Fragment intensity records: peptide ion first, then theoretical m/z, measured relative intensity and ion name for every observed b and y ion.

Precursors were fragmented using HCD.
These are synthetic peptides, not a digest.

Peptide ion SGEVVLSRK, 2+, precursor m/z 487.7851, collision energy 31
145.061 260 b2
274.103 769 b3
301.703 60 y5++
351.237 100 y6++
373.172 240 b4
390.246 240 y3
415.758 50 y7++
444.269 80 y8++
472.240 100 b5
503.330 639 y4
602.398 999 y5
701.467 460 y6
830.509 70 y7

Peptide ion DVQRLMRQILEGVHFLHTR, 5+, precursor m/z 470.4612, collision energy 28
175.119 44 y1
207.116 33 y3++
215.103 78 b2
250.135 22 b4++
270.817 55 y6+++
276.167 89 y2
322.847 133 y8+++
337.193 44 y5++
343.187 33 b8+++
403.556 22 y10+++
405.722 422 y6++
413.226 122 y3
441.251 22 y11+++
455.256 89 y7++
483.767 511 y8++
514.277 477 b8++
526.310 189 y4
548.288 677 y9++
559.307 166 b14+++
570.819 999 b9++
604.830 78 y10++
617.345 33 y15+++
627.361 289 b10++
673.378 189 y5
691.882 122 b11++
720.393 111 b12++
769.927 44 b13++
810.437 44 y6

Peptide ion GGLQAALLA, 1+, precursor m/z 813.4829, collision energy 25
203.139 30 y2
228.134 40 b3
356.193 80 b4
427.230 140 b5
498.267 450 b6
611.351 999 b7
724.435 749 b8

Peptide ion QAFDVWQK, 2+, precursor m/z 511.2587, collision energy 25
147.113 410 y1
200.103 250 b2
275.171 240 y2
347.171 70 b3
411.711 470 y6++
447.229 20 y7++
461.251 999 y3
462.198 10 b4
560.319 649 y4
675.346 839 y5
747.346 20 b6
822.414 829 y6
875.405 40 b7
893.452 170 y7

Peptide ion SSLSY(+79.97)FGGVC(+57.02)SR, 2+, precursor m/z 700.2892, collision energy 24
262.151 100 y2
288.155 140 b3
375.187 140 b4
422.182 390 y3
521.250 90 y4
556.715 410 y9++
578.271 230 y5
613.257 919 y10++
618.217 120 b5
635.293 709 y6
656.773 80 y11++
765.286 90 b6
782.361 999 y7
822.307 50 b7
879.328 30 b8
978.397 70 b9
1025.391 470 y8
1112.423 819 y9
1138.427 20 b10
1225.507 60 y10

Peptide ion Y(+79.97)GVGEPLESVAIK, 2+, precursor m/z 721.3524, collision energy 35
147.113 160 y1
260.197 90 y2
301.058 380 b2
331.234 250 y3
400.127 200 b3
428.761 100 y8++
430.302 100 y4
457.148 80 b4
517.334 200 y5
586.191 30 b5
646.377 160 y6
759.461 90 y7
856.514 999 y8
985.556 100 y9
1042.578 400 y10
1141.646 10 y11

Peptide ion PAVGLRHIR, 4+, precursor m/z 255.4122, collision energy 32
169.097 170 b2
175.119 999 y1
213.135 140 y3++
288.203 400 y2
291.185 70 y4++
325.187 20 b4
347.727 50 y5++
376.238 539 y6++
425.262 500 y3
425.772 180 y7++
594.372 60 b6
694.447 30 y5

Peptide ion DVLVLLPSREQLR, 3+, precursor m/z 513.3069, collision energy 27
175.119 20 y1
215.103 240 b2
328.187 140 b3
416.262 10 y3
427.255 30 b4
443.249 110 y7++
499.791 150 y8++
556.333 739 y9++
605.867 649 y10++
662.409 999 y11++

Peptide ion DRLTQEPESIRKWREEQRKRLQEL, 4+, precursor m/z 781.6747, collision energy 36
272.135 272 b2
535.825 636 y8++
600.346 363 y9++
614.326 182 b5
685.352 182 b16+++
719.078 454 y16+++
742.918 454 y11++
743.368 999 b6
786.483 91 y6
794.444 818 y18+++
912.499 91 b21+++
913.826 91 y21+++
951.521 91 y22+++
969.464 182 b8

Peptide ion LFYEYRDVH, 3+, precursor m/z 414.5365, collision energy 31
156.077 999 y1
255.145 440 y2
261.160 70 b2
345.172 160 y5++
370.172 30 y3
409.693 90 y6++
491.225 609 y7++
526.273 50 y4
564.759 290 y8++
689.337 280 y5
818.379 400 y6
981.442 120 y7

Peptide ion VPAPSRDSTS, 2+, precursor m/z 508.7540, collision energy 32
106.050 20 y1
197.128 170 b2
268.166 80 b3
375.175 370 y7++
410.693 50 y8++
459.220 559 y9++
652.290 40 y6
749.342 999 y7
820.380 460 y8
917.432 210 y9

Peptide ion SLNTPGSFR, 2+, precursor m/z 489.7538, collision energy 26
175.119 20 y1
201.123 280 b2
282.150 60 y5++
315.166 110 b3
322.187 20 y2
332.674 10 y6++
389.696 20 y7++
416.214 140 b4
446.238 10 y8++
466.241 50 y4
563.294 999 y5
664.341 240 y6
778.384 699 y7